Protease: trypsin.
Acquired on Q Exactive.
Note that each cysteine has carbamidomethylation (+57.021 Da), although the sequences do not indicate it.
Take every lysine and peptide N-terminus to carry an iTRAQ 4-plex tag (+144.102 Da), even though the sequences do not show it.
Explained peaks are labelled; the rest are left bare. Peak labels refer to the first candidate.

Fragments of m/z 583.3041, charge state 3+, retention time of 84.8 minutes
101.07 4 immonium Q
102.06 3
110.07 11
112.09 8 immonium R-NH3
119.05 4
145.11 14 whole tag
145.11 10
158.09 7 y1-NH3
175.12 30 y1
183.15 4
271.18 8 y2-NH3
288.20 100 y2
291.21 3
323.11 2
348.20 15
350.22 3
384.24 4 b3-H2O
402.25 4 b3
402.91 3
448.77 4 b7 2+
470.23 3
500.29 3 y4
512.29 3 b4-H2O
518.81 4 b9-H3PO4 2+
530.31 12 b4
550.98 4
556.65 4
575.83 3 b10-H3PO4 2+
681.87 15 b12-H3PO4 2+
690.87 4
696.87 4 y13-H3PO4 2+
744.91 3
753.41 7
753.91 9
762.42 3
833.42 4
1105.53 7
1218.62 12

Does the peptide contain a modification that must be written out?
Yep: phosphorylation on S9.

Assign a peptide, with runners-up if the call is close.
- LGSQPIRAS[+79.9663]NPDLR	0.99

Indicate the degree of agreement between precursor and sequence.
Error in ppm: +0.3 (calculated m/z 583.3039).

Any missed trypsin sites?
1 found, after R7.

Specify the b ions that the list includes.
b3, b4 and b7.

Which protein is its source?
Traf2 and NCK-interacting protein kinase (Tnik, P83510), residues 670 to 683.